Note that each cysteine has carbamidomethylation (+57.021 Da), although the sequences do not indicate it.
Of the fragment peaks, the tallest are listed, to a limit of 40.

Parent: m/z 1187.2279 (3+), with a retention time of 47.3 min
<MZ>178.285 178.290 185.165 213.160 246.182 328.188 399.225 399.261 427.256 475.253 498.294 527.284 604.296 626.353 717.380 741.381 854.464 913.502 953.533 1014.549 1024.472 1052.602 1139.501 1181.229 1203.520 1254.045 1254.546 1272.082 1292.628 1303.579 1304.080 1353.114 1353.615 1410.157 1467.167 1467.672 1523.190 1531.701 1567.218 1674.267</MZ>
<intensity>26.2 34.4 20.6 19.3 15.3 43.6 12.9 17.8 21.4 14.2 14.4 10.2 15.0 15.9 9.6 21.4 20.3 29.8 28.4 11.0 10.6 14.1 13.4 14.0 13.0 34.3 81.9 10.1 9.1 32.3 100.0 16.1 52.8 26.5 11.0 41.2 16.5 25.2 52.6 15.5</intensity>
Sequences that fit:
* LVDVAQDLVVTEDDCGTHEGIM[+15.9949]MTPVIEGGDVK at M+1	0.35
Ion assignments: {"a2": 185.165, "b2": 213.160, "y2": 246.182, "b3": 328.188, "int(VIEG)": 399.225, "a4": 399.261, "b4": 427.256, "y5": 475.253, "b5": 498.294, "y6": 604.296, "b6": 626.353, "y7": 717.380, "b7": 741.381, "b8": 854.464, "y9": 913.502, "b9": 953.533, "y10": 1014.549, "b10": 1052.602, "precursor-NH3+++": 1181.229, "y22++": 1203.520, "y23++": 1254.045, "y23++ iso1": 1254.546, "y12": 1292.628, "y24++": 1303.579, "y24++ iso1": 1304.080, "y25++": 1353.114, "y25++ iso1": 1353.615, "y27++": 1467.167, "y27++ iso1": 1467.672}

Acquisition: Derived from Escherichia coli. The sample: fraction: peptide SEC fraction 6. enzyme=trypsin. MS2 spectra: HCD, acquired on Orbitrap Fusion Lumos.